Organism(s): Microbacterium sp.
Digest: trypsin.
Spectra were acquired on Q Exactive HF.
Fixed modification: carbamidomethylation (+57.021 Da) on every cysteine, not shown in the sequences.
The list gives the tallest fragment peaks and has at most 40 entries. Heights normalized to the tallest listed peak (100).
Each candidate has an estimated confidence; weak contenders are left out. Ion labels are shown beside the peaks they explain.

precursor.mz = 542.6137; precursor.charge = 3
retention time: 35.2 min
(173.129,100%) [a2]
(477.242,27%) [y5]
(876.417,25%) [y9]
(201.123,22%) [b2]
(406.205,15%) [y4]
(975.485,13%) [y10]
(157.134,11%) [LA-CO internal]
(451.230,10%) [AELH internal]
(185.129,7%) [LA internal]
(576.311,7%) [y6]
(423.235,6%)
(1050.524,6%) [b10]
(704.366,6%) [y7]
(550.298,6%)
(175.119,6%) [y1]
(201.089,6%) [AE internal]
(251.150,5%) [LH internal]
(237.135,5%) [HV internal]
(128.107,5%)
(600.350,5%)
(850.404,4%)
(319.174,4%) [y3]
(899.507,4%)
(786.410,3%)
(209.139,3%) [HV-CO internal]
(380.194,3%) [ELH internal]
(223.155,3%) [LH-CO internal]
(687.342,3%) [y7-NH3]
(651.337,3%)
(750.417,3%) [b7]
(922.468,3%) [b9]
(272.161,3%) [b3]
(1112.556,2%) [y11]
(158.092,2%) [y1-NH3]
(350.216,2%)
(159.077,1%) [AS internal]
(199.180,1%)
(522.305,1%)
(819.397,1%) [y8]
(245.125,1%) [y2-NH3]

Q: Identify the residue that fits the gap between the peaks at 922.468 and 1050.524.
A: Here the gap is 128.056, a match for glutamine (Q) with its residue mass of 128.059.

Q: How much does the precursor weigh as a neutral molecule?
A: By the relation M = (m/z − 1.00728) × 3, M is 1624.819 Da.

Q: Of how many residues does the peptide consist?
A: Number of residues: 16.

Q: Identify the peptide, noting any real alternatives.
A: SLAELHVGDQVASGSR (confidence 99%)

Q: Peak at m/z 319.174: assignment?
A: At m/z 319.174: y3, corresponding to the last 3 residues (GSR), charge 1+.

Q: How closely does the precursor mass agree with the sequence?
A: The calculated m/z comes out at 542.6129, for an error of +1.5 ppm.

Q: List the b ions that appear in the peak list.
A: b2, b3, b7, b9 and b10.